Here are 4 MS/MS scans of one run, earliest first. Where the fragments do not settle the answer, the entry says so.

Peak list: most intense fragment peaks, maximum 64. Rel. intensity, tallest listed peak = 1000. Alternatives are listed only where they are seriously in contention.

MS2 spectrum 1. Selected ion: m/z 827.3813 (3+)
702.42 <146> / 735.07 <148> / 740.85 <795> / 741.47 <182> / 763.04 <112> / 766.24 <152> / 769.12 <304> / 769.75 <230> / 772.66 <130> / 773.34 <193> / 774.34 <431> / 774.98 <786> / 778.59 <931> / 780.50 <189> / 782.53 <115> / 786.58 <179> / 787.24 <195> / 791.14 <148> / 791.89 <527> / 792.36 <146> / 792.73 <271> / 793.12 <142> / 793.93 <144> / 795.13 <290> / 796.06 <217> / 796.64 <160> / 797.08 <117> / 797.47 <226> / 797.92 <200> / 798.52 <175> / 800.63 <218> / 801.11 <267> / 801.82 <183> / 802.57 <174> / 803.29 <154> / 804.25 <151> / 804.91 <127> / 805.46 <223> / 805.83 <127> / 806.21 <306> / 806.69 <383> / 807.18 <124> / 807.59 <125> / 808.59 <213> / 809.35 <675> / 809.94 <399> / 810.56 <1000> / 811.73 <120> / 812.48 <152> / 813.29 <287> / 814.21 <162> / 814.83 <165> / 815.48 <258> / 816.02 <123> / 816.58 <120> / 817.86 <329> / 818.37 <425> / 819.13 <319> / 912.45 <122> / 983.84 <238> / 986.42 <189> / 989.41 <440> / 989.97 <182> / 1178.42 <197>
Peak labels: b6 (702.42); b19+++ (740.85); b20+++ (778.59); y13++ (797.47)
Rank 1: TVETRDGQVINETSQH(+57.02)HDDLE
Confidence: 5%
Also possible: TVETRDGQVINETSQHH(+57.02)DDLE (5%); TVETRDGQVINETSQHHD(+57.02)DLE (5%); TVETRDGQVINETSQHHDD(+57.02)LE (5%)
Measured neutral mass: 2479.122 Da

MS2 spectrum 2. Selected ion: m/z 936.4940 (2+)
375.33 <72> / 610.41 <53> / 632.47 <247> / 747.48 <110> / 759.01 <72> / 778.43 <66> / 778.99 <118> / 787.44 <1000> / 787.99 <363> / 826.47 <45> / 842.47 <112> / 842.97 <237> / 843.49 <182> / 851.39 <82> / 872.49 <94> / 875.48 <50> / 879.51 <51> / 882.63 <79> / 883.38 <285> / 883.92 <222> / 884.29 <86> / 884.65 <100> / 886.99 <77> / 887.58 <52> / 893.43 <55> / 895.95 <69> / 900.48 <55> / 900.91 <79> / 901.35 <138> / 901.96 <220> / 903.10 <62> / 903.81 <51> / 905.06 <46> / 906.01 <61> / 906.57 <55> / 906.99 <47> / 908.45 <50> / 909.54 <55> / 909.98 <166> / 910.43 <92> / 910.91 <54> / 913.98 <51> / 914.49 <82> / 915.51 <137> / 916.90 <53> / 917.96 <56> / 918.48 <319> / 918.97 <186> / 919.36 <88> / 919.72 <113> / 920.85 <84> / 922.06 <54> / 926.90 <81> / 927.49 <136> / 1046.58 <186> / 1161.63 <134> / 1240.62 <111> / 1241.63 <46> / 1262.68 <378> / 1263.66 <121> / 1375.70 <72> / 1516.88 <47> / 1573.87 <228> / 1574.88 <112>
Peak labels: y3 (375.33); b6 (610.41); y6 (632.47); y7 (747.48); y14-H2O++ (778.43); y14++ (787.44); b8 (826.47); y15-H2O++ (842.47); y15++ (851.39); y16++ (886.99); y8-H2O (914.49); y8-NH3 (915.51); prec-H2O++ (927.49); y9 (1046.58); y10 (1161.63); b11 (1240.62); b11 13C (1241.63); y11 (1262.68); y11 13C (1263.66); y12 (1375.70); y14 (1573.87); y14 13C (1574.88)
Rank 1: VAQPTITDNK(+57.02)DGTVTVR
Confidence: 55%
Also possible: VAQPTITDNKD(+57.02)GTVTVR (15%)
Measured neutral mass: 1870.973 Da

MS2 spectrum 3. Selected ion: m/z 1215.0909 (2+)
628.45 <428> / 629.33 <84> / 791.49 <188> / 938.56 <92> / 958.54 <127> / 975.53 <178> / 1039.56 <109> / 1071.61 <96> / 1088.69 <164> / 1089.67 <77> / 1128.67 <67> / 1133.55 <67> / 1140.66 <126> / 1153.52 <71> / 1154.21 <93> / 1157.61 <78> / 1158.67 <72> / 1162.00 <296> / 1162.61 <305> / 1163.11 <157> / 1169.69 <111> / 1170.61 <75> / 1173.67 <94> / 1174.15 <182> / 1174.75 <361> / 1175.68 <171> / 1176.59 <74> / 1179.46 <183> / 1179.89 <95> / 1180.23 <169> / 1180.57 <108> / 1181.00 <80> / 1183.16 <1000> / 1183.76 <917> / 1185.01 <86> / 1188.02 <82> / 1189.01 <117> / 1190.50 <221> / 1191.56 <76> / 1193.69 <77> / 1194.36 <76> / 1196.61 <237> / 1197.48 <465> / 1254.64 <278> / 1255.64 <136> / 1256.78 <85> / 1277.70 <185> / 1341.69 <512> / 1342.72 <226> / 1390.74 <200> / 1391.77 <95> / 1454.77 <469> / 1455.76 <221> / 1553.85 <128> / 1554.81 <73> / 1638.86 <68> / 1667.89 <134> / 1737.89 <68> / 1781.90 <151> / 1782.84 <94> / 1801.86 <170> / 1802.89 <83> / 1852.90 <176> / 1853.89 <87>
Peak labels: y6 (628.45); y6 13C (629.33); y7 (791.49); y8 (938.56); b8-NH3 (958.54); b8 (975.53); y9 (1039.56); b9-NH3 (1071.61); b9 (1088.69); b9 13C (1089.67); y10 (1140.66); b10-H2O (1157.61); b10 (1175.68); b10 13C (1176.59); y11 (1197.48); y12 (1254.64); y12 13C (1255.64); y13 (1341.69); y13 13C (1342.72); b13 (1390.74); b13 13C (1391.77); y14 (1454.77); y14 13C (1455.76); y15 (1553.85); y15 13C (1554.81); b15 (1638.86); y16 (1667.89); y17 (1781.90); y17 13C (1782.84); b16 (1801.86); b16 13C (1802.89); y18 (1852.90); y18 13C (1853.89)
Rank 1: (+57.02)-KDLYANNVLSGGTTM(+15.99)YPGIADR
Confidence: 45%
Also possible: KD(+57.02)LYANNVLSGGTTM(+15.99)YPGIADR (20%); K(+57.02)DLYANNVLSGGTTM(+15.99)YPGIADR (10%)
Measured neutral mass: 2428.167 Da

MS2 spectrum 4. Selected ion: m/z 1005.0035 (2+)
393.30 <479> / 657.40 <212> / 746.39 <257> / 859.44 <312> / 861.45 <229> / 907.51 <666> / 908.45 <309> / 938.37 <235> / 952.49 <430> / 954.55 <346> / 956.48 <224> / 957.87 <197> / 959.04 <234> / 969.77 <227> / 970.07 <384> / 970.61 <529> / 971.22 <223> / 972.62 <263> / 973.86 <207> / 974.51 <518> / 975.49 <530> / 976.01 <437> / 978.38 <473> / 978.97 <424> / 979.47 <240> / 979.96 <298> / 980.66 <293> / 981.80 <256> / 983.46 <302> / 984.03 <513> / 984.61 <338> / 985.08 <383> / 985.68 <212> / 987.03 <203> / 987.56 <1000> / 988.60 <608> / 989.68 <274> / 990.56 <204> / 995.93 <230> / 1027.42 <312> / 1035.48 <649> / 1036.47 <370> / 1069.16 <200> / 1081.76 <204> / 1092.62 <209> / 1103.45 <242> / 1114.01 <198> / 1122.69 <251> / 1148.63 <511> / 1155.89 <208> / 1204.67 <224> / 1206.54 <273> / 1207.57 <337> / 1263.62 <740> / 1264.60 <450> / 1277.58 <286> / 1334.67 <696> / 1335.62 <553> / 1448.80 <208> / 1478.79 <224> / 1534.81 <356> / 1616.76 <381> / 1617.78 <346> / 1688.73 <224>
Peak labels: y3 (393.30); b6-H2O (657.40); b7 (746.39); b8 (861.45); y7 (907.51); y7 13C (908.45); b9-H2O (956.48); b9 (974.51); prec-H2O++ (995.93); y8 (1035.48); y8 13C (1036.47); y9 (1148.63); y10 (1263.62); y10 13C (1264.60); y11 (1334.67); y11 13C (1335.62); y13 (1534.81); b14 (1616.76); b14 13C (1617.78)
Rank 1: VFEVSLADLQND(+57.02)EVAFR
Confidence: 25%
Also possible: VFEVSLADLQNDE(+57.02)VAFR (15%)
Measured neutral mass: 2007.992 Da

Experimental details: The sample was prepared from Homo sapiens. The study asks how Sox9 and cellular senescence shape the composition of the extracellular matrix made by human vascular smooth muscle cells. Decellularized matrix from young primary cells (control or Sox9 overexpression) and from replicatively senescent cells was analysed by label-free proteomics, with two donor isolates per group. Recorded for this sample: strain: primary aortic vascular smooth muscle cells; material: decellularized extracellular matrix; genotype: Sox9 overexpression; treatment: EGFP-CMV-Sox9 adenovirus; cell state: young (early passage). Digest: trypsin. Spectrometer: Orbitrap Fusion Lumos. Expect fragment mass errors of up to 0.5 m/z.